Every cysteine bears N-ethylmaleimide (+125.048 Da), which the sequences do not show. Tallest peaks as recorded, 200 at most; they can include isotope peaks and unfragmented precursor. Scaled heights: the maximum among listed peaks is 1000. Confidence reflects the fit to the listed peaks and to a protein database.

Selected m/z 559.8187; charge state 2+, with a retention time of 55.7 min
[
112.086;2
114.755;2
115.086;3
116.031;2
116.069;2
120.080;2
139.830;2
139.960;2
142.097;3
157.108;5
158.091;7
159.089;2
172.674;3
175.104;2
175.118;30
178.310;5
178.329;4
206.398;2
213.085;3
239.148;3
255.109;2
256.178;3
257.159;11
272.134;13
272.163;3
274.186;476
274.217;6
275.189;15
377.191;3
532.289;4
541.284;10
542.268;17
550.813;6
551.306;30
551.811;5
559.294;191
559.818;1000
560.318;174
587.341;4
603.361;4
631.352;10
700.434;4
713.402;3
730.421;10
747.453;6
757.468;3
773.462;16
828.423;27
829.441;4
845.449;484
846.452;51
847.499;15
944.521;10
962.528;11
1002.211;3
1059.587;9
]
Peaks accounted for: y1 +R (175.118), y2 +V (274.186), y6 (700.434), y7 +F (847.499), y8 +D (962.528), b2 +RD (272.134), b4 +FL (532.289), b5 +V (631.352), b6 +V (730.421), b7 +D (845.449), b8 +V (944.521), y1-H2O (157.108), y1-NH3 (158.091), y2-H2O (256.178), y2-NH3 (257.159), b2-NH3 (255.109), b6-NH3 (713.402), b7-NH3 (828.423), a5 (603.361), prec-H2O^2 (550.813), prec-NH3^2 (551.306), prec^2 (559.818), R-NH3 immonium (112.086), F immonium (120.080), y2+i (275.189), prec-NH3^2+i (551.811), prec^2+i (560.318), b7+i (846.452)
Proposed sequence: RDFLVVDVR (prob. 99%)
Modifications: none | Elemental formula: C50H83N15O14 | Calculated mass: 1117.6244 Da | Precursor error: -1.4 ppm | Bond coverage: 8 of 8 | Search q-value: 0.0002 | Observed mass: 1117.623 Da | Order not shown by the fragments: none

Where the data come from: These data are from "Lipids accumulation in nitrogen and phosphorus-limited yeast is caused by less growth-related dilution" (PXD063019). The study's record names Yarrowia lipolytica and Rhodotorula toruloides. Recorded for this sample: strain: IFO0880; material: cells; method: label-free data-dependent acquisition, Orbitrap Fusion Lumos. Digest: trypsin. Ion dissociation was performed by HCD.